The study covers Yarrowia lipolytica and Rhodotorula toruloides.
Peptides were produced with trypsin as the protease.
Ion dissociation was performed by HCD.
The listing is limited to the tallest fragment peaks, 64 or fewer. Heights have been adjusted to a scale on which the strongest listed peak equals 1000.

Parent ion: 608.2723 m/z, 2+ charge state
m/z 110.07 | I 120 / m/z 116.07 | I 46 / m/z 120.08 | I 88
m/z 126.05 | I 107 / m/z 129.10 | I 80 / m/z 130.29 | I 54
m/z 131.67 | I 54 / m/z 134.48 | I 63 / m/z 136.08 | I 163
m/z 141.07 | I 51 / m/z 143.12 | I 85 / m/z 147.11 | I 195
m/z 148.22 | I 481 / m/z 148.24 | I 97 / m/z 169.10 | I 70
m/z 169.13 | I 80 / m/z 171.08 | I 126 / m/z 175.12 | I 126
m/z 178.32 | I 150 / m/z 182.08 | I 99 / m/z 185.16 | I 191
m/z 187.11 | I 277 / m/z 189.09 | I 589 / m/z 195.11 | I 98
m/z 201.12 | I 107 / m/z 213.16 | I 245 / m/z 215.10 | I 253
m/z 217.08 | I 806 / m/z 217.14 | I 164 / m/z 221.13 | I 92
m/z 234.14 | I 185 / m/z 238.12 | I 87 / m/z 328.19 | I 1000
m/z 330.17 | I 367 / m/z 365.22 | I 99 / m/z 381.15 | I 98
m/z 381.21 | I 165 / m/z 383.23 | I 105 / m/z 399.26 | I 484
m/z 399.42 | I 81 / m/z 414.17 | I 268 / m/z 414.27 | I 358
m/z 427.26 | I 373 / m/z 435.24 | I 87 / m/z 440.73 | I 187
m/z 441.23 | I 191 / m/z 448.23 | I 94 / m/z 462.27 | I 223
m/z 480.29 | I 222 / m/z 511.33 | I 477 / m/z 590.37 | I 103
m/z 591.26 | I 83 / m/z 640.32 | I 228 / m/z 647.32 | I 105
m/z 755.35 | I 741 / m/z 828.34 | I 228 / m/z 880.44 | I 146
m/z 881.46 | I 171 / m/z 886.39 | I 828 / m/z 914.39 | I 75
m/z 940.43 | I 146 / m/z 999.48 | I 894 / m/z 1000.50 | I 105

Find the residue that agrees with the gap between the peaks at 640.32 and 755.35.
Subtraction gives 115.03, which matches the residue mass of aspartate (D) (115.03).

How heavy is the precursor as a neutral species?
With 1.00728 as the proton mass, (m/z − 1.00728) × 2 = 1214.530 Da.

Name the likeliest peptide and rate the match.
#1 SELMDMQYAK	99%

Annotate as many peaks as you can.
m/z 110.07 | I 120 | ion none / m/z 116.07 | I 46 | ion none / m/z 120.08 | I 88 | ion none
m/z 126.05 | I 107 | ion none / m/z 129.10 | I 80 | ion none / m/z 130.29 | I 54 | ion none
m/z 131.67 | I 54 | ion none / m/z 134.48 | I 63 | ion none / m/z 136.08 | I 163 | ion Imm-Y
m/z 141.07 | I 51 | ion none / m/z 143.12 | I 85 | ion none / m/z 147.11 | I 195 | ion y1
m/z 148.22 | I 481 | ion none / m/z 148.24 | I 97 | ion none / m/z 169.10 | I 70 | ion none
m/z 169.13 | I 80 | ion none / m/z 171.08 | I 126 | ion none / m/z 175.12 | I 126 | ion none
m/z 178.32 | I 150 | ion none / m/z 182.08 | I 99 | ion none / m/z 185.16 | I 191 | ion none
m/z 187.11 | I 277 | ion none / m/z 189.09 | I 589 | ion a2 / m/z 195.11 | I 98 | ion none
m/z 201.12 | I 107 | ion y2-NH3 / m/z 213.16 | I 245 | ion none / m/z 215.10 | I 253 | ion none
m/z 217.08 | I 806 | ion b2 / m/z 217.14 | I 164 | ion none / m/z 221.13 | I 92 | ion none
m/z 234.14 | I 185 | ion none / m/z 238.12 | I 87 | ion none / m/z 328.19 | I 1000 | ion none
m/z 330.17 | I 367 | ion b3 / m/z 365.22 | I 99 | ion none / m/z 381.15 | I 98 | ion none
m/z 381.21 | I 165 | ion y3 / m/z 383.23 | I 105 | ion none / m/z 399.26 | I 484 | ion none
m/z 399.42 | I 81 | ion none / m/z 414.17 | I 268 | ion none / m/z 414.27 | I 358 | ion none
m/z 427.26 | I 373 | ion none / m/z 435.24 | I 87 | ion none / m/z 440.73 | I 187 | ion none
m/z 441.23 | I 191 | ion none / m/z 448.23 | I 94 | ion none / m/z 462.27 | I 223 | ion none
m/z 480.29 | I 222 | ion none / m/z 511.33 | I 477 | ion none / m/z 590.37 | I 103 | ion none
m/z 591.26 | I 83 | ion none / m/z 640.32 | I 228 | ion y5 / m/z 647.32 | I 105 | ion none
m/z 755.35 | I 741 | ion y6 / m/z 828.34 | I 228 | ion none / m/z 880.44 | I 146 | ion none
m/z 881.46 | I 171 | ion none / m/z 886.39 | I 828 | ion y7 / m/z 914.39 | I 75 | ion none
m/z 940.43 | I 146 | ion none / m/z 999.48 | I 894 | ion y8 / m/z 1000.50 | I 105 | ion none